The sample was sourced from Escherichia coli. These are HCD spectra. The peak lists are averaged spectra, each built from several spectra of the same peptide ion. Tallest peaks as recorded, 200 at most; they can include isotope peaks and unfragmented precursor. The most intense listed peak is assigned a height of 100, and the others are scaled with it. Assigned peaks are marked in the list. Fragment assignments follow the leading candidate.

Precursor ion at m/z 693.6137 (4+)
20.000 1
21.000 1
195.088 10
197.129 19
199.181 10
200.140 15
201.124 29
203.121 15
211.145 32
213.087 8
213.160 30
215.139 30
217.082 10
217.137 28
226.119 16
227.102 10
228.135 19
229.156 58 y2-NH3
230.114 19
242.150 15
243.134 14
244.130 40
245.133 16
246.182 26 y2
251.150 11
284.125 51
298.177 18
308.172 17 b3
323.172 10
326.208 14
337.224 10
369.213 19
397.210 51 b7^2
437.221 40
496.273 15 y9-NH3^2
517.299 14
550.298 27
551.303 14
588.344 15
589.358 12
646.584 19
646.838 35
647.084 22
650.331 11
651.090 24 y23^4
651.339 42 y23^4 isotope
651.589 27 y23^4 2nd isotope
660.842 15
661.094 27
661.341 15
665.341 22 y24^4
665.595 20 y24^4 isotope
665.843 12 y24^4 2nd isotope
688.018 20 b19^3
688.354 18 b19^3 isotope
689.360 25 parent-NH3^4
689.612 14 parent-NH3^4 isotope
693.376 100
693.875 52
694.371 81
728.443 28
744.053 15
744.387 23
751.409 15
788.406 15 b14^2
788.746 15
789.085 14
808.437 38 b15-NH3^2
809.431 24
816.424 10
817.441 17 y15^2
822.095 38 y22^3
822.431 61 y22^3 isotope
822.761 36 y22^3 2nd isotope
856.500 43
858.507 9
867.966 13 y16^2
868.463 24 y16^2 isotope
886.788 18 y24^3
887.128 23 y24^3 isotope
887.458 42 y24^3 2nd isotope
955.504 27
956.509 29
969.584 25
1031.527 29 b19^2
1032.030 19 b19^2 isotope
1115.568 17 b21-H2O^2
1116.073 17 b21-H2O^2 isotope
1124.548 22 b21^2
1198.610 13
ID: IGHTVEREDTPAIRGMINAVSFMVK 90%
Mods: none
Formula: C120H199N35O36S2
Species: Escherichia coli
Order taken from the database: T4-R7, E8-D9, P11-R14, G15-A19, V20-S21, F22-M23, V24-K25